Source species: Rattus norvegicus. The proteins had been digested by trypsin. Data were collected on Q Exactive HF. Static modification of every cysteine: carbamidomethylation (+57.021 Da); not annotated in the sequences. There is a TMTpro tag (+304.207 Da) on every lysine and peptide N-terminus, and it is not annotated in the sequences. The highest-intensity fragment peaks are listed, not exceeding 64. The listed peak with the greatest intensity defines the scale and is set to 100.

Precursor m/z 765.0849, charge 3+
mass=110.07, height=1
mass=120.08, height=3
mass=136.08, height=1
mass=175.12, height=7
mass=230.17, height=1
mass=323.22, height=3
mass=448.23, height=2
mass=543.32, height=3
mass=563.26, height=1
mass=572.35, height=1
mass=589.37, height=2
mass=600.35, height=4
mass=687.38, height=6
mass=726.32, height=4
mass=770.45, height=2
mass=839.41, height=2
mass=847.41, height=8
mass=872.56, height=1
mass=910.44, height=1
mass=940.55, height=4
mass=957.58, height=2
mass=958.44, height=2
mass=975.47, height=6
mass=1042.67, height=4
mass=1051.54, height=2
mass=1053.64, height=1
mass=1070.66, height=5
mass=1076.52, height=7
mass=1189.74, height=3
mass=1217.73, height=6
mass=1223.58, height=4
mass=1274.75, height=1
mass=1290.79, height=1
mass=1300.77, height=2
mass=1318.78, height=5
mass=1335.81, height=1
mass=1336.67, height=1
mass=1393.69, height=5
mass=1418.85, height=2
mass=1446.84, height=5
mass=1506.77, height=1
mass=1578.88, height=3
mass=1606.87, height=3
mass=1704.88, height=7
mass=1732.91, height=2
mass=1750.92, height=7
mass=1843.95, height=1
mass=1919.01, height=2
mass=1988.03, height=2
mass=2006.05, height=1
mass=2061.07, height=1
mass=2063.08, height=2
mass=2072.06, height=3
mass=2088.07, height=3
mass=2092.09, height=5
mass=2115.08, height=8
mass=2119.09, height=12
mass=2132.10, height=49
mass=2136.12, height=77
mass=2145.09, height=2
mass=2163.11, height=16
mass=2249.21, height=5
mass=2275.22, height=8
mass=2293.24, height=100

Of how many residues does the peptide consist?
It has 18 residues.

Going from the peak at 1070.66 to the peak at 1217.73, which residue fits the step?
The gap comes to 147.07. The residue that fits is phenylalanine (F), residue mass 147.07.

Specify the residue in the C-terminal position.
The residue is arginine (R).

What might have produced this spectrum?
QRPTIGLFTQCSGPASLR
P(correct): 0.99

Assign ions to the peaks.
120.08 = imm F, 175.12 = y1, 543.32 = y5, 572.35 = b2-NH3, 589.37 = b2, 600.35 = y6, 687.38 = y7, 770.45 = b4-NH3, 847.41 = y8, 940.55 = b6-NH3, 957.58 = b6, 958.44 = y9-NH3, 975.47 = y9, 1042.67 = a7, 1053.64 = b7-NH3, 1070.66 = b7, 1076.52 = y10, 1189.74 = a8, 1217.73 = b8, 1223.58 = y11, 1290.79 = a9, 1300.77 = b9-H2O, 1318.78 = b9, 1336.67 = y12, 1393.69 = y13, 1418.85 = a10, 1446.84 = b10, 1506.77 = y14, 1578.88 = a11, 1606.87 = b11, 1704.88 = y16, 1732.91 = b13-H2O, 1750.92 = b13, 1843.95 = y17-NH3, 1919.01 = b15, 1988.03 = b16-H2O, 2006.05 = b16, 2293.24 = prec

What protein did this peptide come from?
Slit homolog 1 protein (Slit1, O88279), residues 232 to 249 (other genes whose proteins hold it: 1).

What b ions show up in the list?
b2, b6, b7, b8, b9, b10, b11, b13, b15 and b16.